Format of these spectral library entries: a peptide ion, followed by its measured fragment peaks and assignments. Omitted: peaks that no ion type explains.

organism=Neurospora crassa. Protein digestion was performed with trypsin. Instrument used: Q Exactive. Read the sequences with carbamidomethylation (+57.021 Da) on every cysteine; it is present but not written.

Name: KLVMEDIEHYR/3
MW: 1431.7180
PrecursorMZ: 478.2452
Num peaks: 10
102.0550 27 imm. E
104.0530 18 imm. M
110.0720 100 imm. H
136.0760 58 imm. Y
175.1190 59 y1
475.2400 34 y3
604.2830 31 y4
717.3630 25 y5
961.4370 32 y7
1092.4690 19 y8
Probability: 0.99

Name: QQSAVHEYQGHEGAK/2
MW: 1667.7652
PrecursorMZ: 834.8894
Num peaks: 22
101.0720 15 a1
110.0720 100 imm. H
129.1030 26 y1-H2O
147.1130 28 y1
239.1150 30 b2-H2O
240.0970 51 b2-NH3
275.1720 60 y3
327.1300 62 b3-NH3
397.1820 64 b4-H2O
398.1630 20 b4-NH3
404.2120 78 y4
496.2520 25 b5-H2O
541.2730 15 y5
598.2940 27 y6
634.2950 23 b6-NH3
709.3140 17 y7-NH3
717.7960 15 b13-NH3++
763.3340 20 b7-NH3
826.3700 33 p-NH3++
889.4040 25 y8
1018.4530 62 y9
1155.5040 79 y10
Probability: 0.99